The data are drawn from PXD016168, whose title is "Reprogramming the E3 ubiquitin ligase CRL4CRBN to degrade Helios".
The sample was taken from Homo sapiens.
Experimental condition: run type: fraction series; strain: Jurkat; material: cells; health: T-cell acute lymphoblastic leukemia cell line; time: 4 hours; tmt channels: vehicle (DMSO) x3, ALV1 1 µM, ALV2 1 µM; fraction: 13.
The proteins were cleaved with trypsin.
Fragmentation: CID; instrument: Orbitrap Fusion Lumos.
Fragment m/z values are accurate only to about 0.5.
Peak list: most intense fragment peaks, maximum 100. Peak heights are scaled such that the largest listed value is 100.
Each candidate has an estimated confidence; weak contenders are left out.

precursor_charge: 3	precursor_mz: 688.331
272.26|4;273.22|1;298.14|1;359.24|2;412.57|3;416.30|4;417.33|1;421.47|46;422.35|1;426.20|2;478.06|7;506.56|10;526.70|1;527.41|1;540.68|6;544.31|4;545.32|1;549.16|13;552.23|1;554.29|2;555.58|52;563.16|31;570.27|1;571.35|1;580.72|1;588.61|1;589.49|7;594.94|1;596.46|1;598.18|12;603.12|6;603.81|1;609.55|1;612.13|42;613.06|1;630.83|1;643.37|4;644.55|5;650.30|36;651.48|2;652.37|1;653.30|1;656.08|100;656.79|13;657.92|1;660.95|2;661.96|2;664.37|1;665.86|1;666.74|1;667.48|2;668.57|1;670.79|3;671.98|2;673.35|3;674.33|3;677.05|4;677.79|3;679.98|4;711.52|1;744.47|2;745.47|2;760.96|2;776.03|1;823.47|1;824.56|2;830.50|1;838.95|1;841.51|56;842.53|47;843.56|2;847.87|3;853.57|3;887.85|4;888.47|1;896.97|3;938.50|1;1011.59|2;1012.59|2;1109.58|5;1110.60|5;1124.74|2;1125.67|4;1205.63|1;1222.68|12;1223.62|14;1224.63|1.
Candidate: (+229.16)-GEQVS(+79.97)QNGLPAEQGSPR (prob. 0.90)
Formula: C79[13C]4H137N25[15N]O33P | Calculated monoisotopic mass: 2061.9684 Da | Matched intensity: 57% | Protein: Spectrin beta chain, non-erythrocytic 1 (SPTBN1, Q01082) | Location: 2124-2140 | Species: Homo sapiens
Peak assignments: 656.08: prec-H3PO4+++; 841.51: y8; 555.58: b8++; 421.47: y8++; 612.13: b9++; 563.16: b9-H3PO4++ or y11++; 1222.68: b9; 506.56: y10++ or b8-H3PO4++; 1109.58: b8; 272.26: y2; 1125.67: y11; 643.37: b4; 673.35: y6; 1124.74: b9-H3PO4; 661.96: y13-H3PO4++